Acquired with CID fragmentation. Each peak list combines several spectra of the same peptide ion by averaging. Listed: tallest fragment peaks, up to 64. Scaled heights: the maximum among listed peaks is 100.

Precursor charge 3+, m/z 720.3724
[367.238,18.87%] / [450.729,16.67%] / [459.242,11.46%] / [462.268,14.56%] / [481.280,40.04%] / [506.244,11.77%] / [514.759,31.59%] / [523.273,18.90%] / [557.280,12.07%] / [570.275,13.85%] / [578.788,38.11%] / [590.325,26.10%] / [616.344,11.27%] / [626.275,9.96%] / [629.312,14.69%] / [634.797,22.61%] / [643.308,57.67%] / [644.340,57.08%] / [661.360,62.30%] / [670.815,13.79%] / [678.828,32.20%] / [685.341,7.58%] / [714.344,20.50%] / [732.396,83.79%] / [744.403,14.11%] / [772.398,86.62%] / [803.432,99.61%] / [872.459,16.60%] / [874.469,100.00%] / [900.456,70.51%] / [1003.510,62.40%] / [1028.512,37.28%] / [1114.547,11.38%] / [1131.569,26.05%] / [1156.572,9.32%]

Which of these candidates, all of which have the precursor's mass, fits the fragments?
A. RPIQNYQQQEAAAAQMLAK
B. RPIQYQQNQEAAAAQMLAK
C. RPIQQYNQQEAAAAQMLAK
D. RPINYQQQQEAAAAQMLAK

RPINYQQQQEAAAAQMLAK, option D. Looking at matched b and y ions, we get 19 for A, 16 for B, 18 for C and 21 for D.

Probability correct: 99%
What each peak is:
| m/z | ion |
|---|---|
| 367.238 | b3 |
| 450.729 | b7++ |
| 462.268 | y4 |
| 481.280 | b4 |
| 506.244 | b8-NH3++ |
| 514.759 | b8++ |
| 557.280 | y11-H2O++ |
| 570.275 | b9-NH3++ |
| 578.788 | b9++ |
| 590.325 | y5 |
| 616.344 | a5 |
| 634.797 | b10-NH3++ |
| 643.308 | b10++ |
| 644.340 | b5 |
| 661.360 | y6 |
| 678.828 | b11++ |
| 685.341 | y13-H2O++ |
| 714.344 | b12++ |
| 732.396 | y7 |
| 744.403 | a6 |
| 772.398 | b6 |
| 803.432 | y8 |
| 872.459 | a7 |
| 874.469 | y9 |
| 900.456 | b7 |
| 1003.510 | y10 |
| 1028.512 | b8 |
| 1114.547 | y11-NH3 |
| 1131.569 | y11 |
| 1156.572 | b9 |